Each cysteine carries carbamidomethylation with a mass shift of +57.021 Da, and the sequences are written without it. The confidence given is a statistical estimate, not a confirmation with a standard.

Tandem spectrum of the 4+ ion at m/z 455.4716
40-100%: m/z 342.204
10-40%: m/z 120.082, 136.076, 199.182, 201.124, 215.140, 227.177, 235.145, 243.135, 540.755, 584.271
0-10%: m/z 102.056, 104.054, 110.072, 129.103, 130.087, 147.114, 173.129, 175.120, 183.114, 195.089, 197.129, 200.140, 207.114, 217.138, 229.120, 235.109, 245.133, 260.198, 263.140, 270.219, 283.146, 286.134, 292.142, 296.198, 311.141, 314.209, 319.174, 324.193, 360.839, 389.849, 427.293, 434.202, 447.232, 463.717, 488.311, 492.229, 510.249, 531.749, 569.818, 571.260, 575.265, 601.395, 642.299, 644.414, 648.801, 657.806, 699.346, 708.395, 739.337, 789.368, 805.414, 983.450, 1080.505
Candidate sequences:
* LEVYFSPGHFAHGSDR	99%
Modifications: none
Mass error: +4.8 ppm
Cleavages seen: 12 of 15
From protein: Lysophospholipase D GDPD3 (GDPD3, Q7L5L3)
Protein's organism: Homo sapiens
Peak labels: 342.20 -> b3; 136.08 -> imm. Y; 540.76 -> y10++; 201.12 -> internal EV-CO; 215.14 -> a2; 120.08 -> imm. F; 584.27 -> y11++; 243.14 -> b2; 235.15 -> internal VY-CO; 789.37 -> y7; 110.07 -> imm. H; 229.12 -> internal EV; 642.30 -> y6; 463.72 -> y8++; 283.15 -> internal YF-CO; 175.12 -> y1; 657.81 -> y12++; 434.20 -> y4; 324.19 -> b3-H2O; 360.84 -> y10+++; 492.23 -> y9++; 571.26 -> y5; 263.14 -> internal VY; 739.34 -> y13++; 102.06 -> imm. E; 648.80 -> y12-H2O++; 311.14 -> internal YF; 292.14 -> internal PGH; 207.11 -> internal FS-CO; 531.75 -> y10-H2O++; 575.27 -> y11-H2O++; 314.21 -> a3; 1080.51 -> y10; 195.09 -> internal GH; 983.45 -> y9; 235.11 -> internal FS; 510.25 -> internal PGHFA; 286.13 -> y5++; 389.85 -> y11+++

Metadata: Species sampled: Homo sapiens. Sample conditions: material: saliva; clinical group: healthy. Protease: trypsin. MS/MS fragmentation: HCD.